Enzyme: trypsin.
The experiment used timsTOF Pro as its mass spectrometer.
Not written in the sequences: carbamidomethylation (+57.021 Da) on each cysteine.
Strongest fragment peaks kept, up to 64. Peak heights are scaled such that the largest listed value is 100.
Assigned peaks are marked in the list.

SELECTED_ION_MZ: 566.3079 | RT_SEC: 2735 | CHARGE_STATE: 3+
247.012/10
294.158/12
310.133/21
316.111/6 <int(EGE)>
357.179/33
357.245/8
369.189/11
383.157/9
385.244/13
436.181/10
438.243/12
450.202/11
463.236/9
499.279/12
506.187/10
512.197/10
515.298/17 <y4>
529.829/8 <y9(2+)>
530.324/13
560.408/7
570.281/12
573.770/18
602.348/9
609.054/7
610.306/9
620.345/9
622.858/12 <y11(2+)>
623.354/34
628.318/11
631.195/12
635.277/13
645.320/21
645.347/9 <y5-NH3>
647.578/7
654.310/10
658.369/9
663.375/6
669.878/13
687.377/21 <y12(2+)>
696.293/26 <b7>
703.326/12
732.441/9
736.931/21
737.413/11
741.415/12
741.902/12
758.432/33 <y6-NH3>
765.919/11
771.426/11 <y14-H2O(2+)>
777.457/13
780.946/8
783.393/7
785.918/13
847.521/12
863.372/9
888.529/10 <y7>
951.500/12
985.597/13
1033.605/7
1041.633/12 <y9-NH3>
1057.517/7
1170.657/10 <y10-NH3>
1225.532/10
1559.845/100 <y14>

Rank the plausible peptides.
{"HSVEGEGIILFRPSR": "almost certain"}

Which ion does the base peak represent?
Assignment for m/z 1559.845: y14, i.e. the last 14 residues (SVEGEGIILFRPSR), charge 1+.